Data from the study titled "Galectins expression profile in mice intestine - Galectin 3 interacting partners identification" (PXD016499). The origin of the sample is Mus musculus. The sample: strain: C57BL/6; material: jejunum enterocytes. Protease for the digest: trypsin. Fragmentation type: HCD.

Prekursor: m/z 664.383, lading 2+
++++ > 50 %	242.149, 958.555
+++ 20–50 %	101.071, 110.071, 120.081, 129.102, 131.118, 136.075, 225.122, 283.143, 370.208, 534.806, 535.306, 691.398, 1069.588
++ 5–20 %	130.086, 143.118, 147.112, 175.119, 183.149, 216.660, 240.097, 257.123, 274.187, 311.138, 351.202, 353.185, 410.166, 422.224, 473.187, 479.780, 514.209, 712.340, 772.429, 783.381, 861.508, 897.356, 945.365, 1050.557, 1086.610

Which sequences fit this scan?
IQQPGIGVISTSK, probability 99%

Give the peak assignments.
101.071: imm. Q; 129.102: y1-18; 130.086: y1-17; 147.112: y1; 225.122: b2-17; 242.149: b2; 257.123: int QQ; 353.185: b3-17; 370.208: b3; 422.224: y4; 479.780: y10(2+); 534.806: y11-18(2+); 535.306: y5; 691.398: y7; 861.508: y9; 958.555: y10; 1069.588: y11-17; 1086.610: y11

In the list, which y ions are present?
y1, y4, y5, y7, y9, y10 and y11.